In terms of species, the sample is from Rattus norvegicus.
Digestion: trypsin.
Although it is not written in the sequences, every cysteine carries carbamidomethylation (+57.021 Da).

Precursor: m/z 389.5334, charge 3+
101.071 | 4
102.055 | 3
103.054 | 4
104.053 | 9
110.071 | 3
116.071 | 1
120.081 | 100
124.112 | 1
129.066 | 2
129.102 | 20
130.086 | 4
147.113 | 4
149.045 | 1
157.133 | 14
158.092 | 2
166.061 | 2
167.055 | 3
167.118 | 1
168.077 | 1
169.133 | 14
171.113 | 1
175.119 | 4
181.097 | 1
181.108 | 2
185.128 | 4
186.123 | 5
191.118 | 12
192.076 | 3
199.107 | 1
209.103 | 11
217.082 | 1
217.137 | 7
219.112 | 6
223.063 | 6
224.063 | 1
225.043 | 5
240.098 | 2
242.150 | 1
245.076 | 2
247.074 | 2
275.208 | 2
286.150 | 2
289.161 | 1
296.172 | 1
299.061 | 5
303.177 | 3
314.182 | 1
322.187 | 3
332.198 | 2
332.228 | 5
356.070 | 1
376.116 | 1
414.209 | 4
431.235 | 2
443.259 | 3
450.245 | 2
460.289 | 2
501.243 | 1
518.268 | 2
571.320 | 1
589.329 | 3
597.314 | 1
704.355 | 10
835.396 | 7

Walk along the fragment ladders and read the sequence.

Precursor neutral mass is 1165.578 Da (m/z 389.5334, charge state 3+).

y series, C-terminal end first, starting from the mass of water plus a proton (19.018):
y1 147.113: +128.095 = K
y2 275.208: +128.095 = K
y3 332.228: +57.020 = G
y4 460.289: +128.061 = Q
y5 589.329: +129.040 = E
y6 704.355: +115.026 = D
y7 835.396: +131.041 = M
Remainder from the last y ion to MH+: 331.19 = an unread stretch

We read the b series from the N-terminus, starting from a proton (1.007):
b2 219.112: +218.105 = a gap that fits A + F (order open)
b3 332.198: +113.086 = L/I

Reading, N- to C-terminus: <gap 218.105>LMDEQGKK (unresolved stretches are given as masses). Any L could be I.

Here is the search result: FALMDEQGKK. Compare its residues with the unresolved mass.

- FA: calculated 218.106, observed 218.105
Total: 1165.580 Da calculated, 1165.578 Da from the precursor.

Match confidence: 99%
Assignments:
Imm-F 120.081
y1-H2O 129.102
internal AL-CO 157.133
a2 191.118
y6 704.355
Imm-M 104.053
y7 835.396
b2 219.112
internal GK 186.123
y3 332.228
internal AL 185.128
y1 147.113
Imm-Q 101.071
y1-NH3 130.086
y4-NH3 443.259
y5 589.329
Imm-E 102.055
internal MD 247.074
y4 460.289
internal DE 245.076
b3 332.198
y2 275.208
internal DE-CO 217.082
b3-H2O 314.182
internal MDE 376.116
y5-H2O 571.320